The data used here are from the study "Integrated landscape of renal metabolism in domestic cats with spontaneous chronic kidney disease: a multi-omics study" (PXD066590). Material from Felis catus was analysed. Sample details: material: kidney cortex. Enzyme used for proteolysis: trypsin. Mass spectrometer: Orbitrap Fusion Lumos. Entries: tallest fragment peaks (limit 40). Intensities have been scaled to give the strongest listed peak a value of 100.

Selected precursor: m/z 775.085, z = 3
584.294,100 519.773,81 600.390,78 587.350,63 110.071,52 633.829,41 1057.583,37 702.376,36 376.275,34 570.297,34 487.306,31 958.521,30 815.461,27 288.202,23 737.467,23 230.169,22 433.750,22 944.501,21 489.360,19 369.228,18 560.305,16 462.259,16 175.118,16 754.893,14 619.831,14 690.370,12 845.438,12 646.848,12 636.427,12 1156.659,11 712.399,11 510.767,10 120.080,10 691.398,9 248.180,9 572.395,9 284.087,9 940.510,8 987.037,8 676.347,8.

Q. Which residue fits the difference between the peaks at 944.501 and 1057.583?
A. That is a gap of 113.082, so it matches leucine or isoleucine (L/I) (residue mass 113.084).

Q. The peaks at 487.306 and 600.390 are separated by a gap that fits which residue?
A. The spacing of 113.084 matches leucine or isoleucine (L/I), whose residue mass is 113.084.

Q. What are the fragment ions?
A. 175.118 (y1), 288.202 (y2), 587.350 (y5), 702.376 (y6), 815.461 (y7), 944.501 (y8), 1057.583 (y9), 1156.659 (y10), 487.306 (b3), 600.390 (b4), 369.228 (b5²⁺), 433.750 (b6²⁺), 462.259 (b7²⁺), 519.773 (b8²⁺), 584.294 (b9²⁺), 633.829 (b10²⁺), 690.370 (b11²⁺), 754.893 (b12²⁺), 510.767 (b8-H2O²⁺), 572.395 (a4), 110.071 (imm. H), 230.169 (cleaved tag)

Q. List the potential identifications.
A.
- (+229.16)-SGLLHEGDEVLEIN(+0.98)GIEIR: 99%

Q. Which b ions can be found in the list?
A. b3, b4, b5, b6, b7, b8, b9, b10, b11 and b12.

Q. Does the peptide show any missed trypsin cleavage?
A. No site was missed.